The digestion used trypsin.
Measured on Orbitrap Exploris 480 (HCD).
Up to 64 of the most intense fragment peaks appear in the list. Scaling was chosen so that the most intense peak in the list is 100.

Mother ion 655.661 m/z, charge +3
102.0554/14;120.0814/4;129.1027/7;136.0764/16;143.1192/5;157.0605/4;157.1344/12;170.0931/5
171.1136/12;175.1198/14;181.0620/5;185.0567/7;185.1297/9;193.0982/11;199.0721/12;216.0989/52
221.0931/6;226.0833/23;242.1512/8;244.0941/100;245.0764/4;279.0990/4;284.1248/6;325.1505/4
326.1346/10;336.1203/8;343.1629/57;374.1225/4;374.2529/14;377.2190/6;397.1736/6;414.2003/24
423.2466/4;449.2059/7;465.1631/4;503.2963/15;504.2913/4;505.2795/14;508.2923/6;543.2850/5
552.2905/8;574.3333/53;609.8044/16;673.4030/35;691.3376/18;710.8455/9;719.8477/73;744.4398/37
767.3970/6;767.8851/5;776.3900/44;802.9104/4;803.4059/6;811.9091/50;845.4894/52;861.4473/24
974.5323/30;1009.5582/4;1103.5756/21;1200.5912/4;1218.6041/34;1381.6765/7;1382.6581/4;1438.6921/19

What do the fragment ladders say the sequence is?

The precursor m/z of 655.661 at charge 3+ translates to a neutral mass of 1963.961 Da.

y series, read from the C-terminus, starting from water plus a proton (19.018):
y1 175.1198: +156.1020 = R
y3 374.2529: +199.1331 = perhaps A + K (order unknown)
y4 503.2963: +129.0434 = E
y5 574.3333: +71.0370 = A
y6 673.4030: +99.0697 = V
y7 744.4398: +71.0368 = A
y8 845.4894: +101.0496 = T
y9 974.5323: +129.0429 = E
y10 1103.5756: +129.0433 = E
y11 1218.6041: +115.0285 = D
y12 1381.6765: +163.0724 = Y
y13 1438.6921: +57.0156 = G
Between the last y ion and the whole peptide (MH+): 526.28 = an open gap

The b-ion series, read from the N-terminus, with a start of 1.007 (one proton):
b2 244.0941: +243.0868 = perhaps D + Q, or E + N, or G + W (order unknown)
b3 343.1629: +99.0688 = V
b4 414.2003: +71.0374 = A

Across the two ladders, b 414.2003 to the complement of y 1438.6921: 113.08 = L/I

From these steps alone: [gap 243.0868]VALGYDEETAVAE[gap 199.1331]R. L stands for leucine or isoleucine, which have the same mass.

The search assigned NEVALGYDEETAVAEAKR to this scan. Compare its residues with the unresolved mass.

NE weighs 243.086, for the gap of 243.0868.
AK weighs 199.132, for the gap of 199.1331.
Whole peptide: calculated 1963.949 Da, measured 1963.961.

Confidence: near certain
Explained peaks: imm E 102.0554; imm Y 136.0764; int(VA-CO) 143.1192; int(AL-CO) 157.1344; int(VA) 171.1136; y1 175.1198; int(AL) 185.1297; int(GY-CO) 193.0982; a2 216.0989; int(GY) 221.0931; b2-H2O 226.0833; int(ALG) 242.1512; b2 244.0941; int(DE) 245.0764; int(YD) 279.0990; b3-H2O 325.1505; b3-NH3 326.1346; int(GYD) 336.1203; b3 343.1629; int(DEE) 374.1225; y3 374.2529; b4-NH3 397.1736; b4 414.2003; y8 2+ 423.2466; int(LGYD) 449.2059; int(GYDE) 465.1631; y4 503.2963; y10-H2O 2+ 543.2850; y10 2+ 552.2905; y5 574.3333; y11 2+ 609.8044; y6 673.4030; y12 2+ 691.3376; y13-H2O 2+ 710.8455; y13 2+ 719.8477; y7 744.4398; y14 2+ 776.3900; y15-H2O 2+ 802.9104; y15-H2O 2+ iso1 803.4059; y15 2+ 811.9091; y8 845.4894; y16 2+ 861.4473; y9 974.5323; y10 1103.5756; y11-H2O 1200.5912; y11 1218.6041; y12 1381.6765; y13 1438.6921